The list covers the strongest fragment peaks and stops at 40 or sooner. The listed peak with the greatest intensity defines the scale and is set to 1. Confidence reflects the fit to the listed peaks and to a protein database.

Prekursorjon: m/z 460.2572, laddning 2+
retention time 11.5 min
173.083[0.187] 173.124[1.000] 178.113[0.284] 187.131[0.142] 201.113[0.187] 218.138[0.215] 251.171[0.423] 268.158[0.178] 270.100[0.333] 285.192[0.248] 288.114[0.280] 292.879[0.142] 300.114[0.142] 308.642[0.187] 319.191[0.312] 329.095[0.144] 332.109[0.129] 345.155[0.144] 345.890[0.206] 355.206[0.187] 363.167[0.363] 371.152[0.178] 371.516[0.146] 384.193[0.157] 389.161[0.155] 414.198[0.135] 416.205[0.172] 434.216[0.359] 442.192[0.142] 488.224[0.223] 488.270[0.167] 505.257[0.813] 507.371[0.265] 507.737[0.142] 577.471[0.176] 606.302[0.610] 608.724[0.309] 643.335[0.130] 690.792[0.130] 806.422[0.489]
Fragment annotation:
- y4, 434.216
- y5 +A, 505.257
- y6 +T, 606.302
- y8 +SI, 806.422
First choice: ISITADTAK
Confidence: 0.98
PTMs: none
Elemental formula: C39H70N10O15
Matched intensity: 22%
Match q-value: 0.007
Neutral mass: 918.500 Da

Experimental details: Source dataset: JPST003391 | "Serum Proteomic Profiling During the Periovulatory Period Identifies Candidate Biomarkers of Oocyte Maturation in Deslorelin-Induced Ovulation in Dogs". Peptides were generated by digestion with trypsin.